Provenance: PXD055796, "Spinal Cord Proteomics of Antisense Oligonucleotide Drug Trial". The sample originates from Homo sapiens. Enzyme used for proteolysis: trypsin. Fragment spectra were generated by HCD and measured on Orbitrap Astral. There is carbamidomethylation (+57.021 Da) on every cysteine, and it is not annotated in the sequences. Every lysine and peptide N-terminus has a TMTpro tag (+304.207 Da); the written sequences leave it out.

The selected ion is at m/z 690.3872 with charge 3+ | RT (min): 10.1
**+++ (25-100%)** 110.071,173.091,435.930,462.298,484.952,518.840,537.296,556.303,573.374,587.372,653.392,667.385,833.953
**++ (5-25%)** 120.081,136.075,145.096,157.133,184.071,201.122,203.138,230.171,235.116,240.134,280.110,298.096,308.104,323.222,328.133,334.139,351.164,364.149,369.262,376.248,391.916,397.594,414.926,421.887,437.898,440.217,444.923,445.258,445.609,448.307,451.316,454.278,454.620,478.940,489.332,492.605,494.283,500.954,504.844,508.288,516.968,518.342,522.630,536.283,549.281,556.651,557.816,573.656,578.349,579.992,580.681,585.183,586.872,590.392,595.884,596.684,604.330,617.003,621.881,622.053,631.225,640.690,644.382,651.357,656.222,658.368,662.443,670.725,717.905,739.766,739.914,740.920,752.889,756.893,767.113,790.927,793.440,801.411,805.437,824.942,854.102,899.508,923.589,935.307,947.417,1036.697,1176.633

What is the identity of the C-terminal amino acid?
Leucine or isoleucine (L/I).

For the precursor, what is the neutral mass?
Take the m/z, subtract 1.00728, multiply what remains by 3, and you get 2068.140 Da.

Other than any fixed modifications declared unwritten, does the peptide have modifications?
No, nothing to report.

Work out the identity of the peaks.
203.138 is y2+ +AI; 369.262 is b1++ +K; 923.589 is b2+ +W; 462.298 is b2++; 518.840 is b3++ +I; 587.372 is b4++ +H; 667.385 is b5++ +C; 740.920 is b6++ +F; 805.437 is b7++ +E; 833.953 is b8++ +G; 824.942 is b8-H2O++; 334.139 is FEG internal; 110.071 is immonium H; 120.081 is immonium F

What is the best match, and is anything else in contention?
KWIHCFEGVTAI (prob. 99%)

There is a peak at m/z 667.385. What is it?
m/z 667.385 is assigned as b5++, that is, the first 5 residues (KWIHC), charge 2+.

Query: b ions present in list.
b1, b2, b3, b4, b5, b6, b7 and b8.